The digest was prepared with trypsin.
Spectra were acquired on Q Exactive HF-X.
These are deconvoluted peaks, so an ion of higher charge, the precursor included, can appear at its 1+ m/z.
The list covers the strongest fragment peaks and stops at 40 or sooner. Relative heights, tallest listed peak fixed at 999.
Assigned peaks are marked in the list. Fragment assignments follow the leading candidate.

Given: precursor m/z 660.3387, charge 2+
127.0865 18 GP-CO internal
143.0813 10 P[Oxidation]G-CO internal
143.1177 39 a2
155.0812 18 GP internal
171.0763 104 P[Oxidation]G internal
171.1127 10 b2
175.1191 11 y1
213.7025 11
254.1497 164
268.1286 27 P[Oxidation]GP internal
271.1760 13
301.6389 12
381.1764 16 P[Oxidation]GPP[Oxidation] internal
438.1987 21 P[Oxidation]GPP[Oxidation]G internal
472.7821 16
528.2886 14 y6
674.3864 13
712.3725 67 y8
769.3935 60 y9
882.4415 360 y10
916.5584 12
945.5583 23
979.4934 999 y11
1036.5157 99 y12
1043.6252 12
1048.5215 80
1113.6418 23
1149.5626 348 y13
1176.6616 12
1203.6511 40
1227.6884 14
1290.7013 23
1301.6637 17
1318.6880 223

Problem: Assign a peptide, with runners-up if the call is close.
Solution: GIP[Oxidation]GPP[Oxidation]GPSGPAGAR (90%)

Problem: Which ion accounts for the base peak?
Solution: m/z 979.4934 is due to y11, that is, the last 11 residues (PPGPSGPAGAR), charge 1+.